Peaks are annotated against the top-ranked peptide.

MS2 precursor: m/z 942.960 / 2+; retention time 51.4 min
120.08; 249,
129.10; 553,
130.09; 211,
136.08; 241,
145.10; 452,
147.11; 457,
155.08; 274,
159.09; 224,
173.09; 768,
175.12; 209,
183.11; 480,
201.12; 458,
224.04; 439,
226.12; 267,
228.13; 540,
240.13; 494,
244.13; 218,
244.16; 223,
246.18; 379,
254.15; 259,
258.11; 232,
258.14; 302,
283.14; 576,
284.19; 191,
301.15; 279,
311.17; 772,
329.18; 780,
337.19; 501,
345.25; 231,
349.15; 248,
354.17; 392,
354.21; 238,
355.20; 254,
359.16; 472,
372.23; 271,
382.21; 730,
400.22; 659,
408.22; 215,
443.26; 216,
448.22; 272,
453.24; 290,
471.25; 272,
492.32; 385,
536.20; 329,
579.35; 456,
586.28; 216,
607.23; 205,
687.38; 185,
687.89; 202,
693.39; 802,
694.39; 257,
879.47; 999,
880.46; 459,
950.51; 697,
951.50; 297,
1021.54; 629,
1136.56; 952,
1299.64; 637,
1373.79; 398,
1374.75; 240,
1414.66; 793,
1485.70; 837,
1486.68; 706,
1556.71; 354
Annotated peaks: y1 +K (147.11), y2 +V (246.18), y3 +V (345.25), y4 +F (492.32), y5 +S (579.35), y6 +N (693.39), y7 +W (879.47), y8 +A (950.51), y9 +A (1021.54), y10 +D (1136.56), y11 +Y (1299.64), y12 +D (1414.66), y13 +A (1485.70), y14 +A (1556.71), b3 +AGV (228.13), b4 +T (329.18), b5 +A (400.22), b6 +A (471.25), b7 +D (586.28), y1-18 (129.10), y1-17 (130.09), b4-18 (311.17), b5-18 (382.21), b6-18 (453.24), a5 (372.23), a6 (443.26), int(TA-28) (145.10), int(TA-18) (155.08), int(TA) (173.09), int(VT-18) (183.11), int(VT) (201.12), int(TAA-18) (226.12), int(GVT-18) (240.13), int(TAA) (244.13), int(AAD) (258.11), int(GVT) (258.14), int(NSF) (349.15), int(TAAD) (359.16), int(NSFV) (448.22), immonium F (120.08), immonium Y (136.08), immonium W (159.09)
Top hit: AGVTAADYDAAWNSFVVK
How sure: 99%
Modifications: none | Molecular formula: C86H125N21O27 | Monoisotopic mass: 1883.9054 Da | Intensity explained: 74% | Bonds covered: 15 of 17 | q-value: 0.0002 | Observed mass: 1883.905 Da

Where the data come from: Enzyme: trypsin. The peptides were measured on Q Exactive HF.